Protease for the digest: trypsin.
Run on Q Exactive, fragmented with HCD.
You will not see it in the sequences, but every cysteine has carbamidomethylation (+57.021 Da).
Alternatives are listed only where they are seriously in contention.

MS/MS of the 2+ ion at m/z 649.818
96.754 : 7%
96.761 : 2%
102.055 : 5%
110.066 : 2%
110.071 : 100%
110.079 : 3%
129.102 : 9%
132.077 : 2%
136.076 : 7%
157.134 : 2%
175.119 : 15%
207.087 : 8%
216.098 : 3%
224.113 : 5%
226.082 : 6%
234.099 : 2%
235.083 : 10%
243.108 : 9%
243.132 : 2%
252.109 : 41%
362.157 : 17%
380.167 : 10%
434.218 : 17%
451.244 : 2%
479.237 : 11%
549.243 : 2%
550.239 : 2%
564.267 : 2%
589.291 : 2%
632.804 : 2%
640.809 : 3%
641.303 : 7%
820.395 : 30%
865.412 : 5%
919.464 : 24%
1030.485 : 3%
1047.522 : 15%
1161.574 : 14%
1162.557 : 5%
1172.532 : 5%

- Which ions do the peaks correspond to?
  175.119 y1+ +R, 434.218 y3+ +CV, 549.243 y4+ +D, 820.395 y7+ +GTI, 919.464 y8+ +V, 1047.522 y9+ +Q, 1161.574 y10+ +N, 252.109 b2+ +HN, 380.167 b3+ +Q, 479.237 b4+ +V, 865.412 b8+, 1030.485 y9-NH3+, 234.099 b2-H2O+, 235.083 b2-NH3+, 362.157 b3-H2O+, 224.113 a2+, 640.809 prec-H2O++, 641.303 prec-NH3++, 243.108 int NQ, 110.071 H immonium

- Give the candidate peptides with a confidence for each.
  HNQVGTIDCVR 99%

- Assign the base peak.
  The annotation at m/z 110.071 is H immonium, which stands for the immonium ion of histidine.

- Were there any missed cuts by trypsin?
  No.

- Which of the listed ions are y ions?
  y1, y3, y4, y7, y8, y9 and y10.

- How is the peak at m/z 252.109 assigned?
  What appears at m/z 252.109 is b2+, namely the first 2 residues (HN), charge 1+.